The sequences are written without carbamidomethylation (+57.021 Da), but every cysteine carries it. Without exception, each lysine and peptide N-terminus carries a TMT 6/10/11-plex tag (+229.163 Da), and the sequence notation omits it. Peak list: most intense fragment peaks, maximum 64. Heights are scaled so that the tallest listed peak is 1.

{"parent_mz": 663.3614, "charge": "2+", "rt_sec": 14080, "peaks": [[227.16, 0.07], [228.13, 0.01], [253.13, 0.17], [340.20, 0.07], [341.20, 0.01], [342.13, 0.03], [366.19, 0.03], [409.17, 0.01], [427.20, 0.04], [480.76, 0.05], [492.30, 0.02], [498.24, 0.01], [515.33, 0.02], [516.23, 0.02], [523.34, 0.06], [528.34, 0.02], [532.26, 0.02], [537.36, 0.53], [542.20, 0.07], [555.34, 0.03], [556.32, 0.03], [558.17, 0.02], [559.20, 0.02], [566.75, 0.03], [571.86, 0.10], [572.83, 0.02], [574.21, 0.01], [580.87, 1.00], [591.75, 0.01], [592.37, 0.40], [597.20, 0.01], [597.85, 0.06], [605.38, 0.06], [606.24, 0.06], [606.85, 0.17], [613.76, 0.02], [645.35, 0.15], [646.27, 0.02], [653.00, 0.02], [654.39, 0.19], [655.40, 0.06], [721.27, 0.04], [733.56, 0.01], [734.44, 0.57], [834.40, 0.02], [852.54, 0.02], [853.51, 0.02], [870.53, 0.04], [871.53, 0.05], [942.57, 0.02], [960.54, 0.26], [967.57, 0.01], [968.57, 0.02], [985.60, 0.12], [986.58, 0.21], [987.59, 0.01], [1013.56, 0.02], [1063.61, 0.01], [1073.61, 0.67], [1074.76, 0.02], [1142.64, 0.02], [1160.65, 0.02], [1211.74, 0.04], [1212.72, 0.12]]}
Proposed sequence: YVLEPEISF
Estimated probability: 99%
Runners-up: n/a
PTMs: only the fixed ones | Calculated mass: 1324.7118 Da | Precursor error: -2.6 ppm | Explained intensity: 41% | Bond coverage: 6 of 8 | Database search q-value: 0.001 | Observed mass: 1324.708 Da | Peptide ends: one end was not made by the enzyme | Order taken from the database: Y1-V2, P5-E6
Fragment annotation:
253.13: y2
366.19: y3
592.37: y5
721.27: y6
492.30: b2
605.38: b3
734.44: b4
960.54: b6
1073.61: b7
1160.65: b8
1142.64: b8-H2O
654.39: precursor-H2O++
1074.76: b7 isotope

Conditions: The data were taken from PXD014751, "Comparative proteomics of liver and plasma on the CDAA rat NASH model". The specimen is from Rattus norvegicus. Digestion enzyme: trypsin. Setup: Orbitrap Fusion Lumos, CID. Fragment m/z values are accurate only to about 0.5.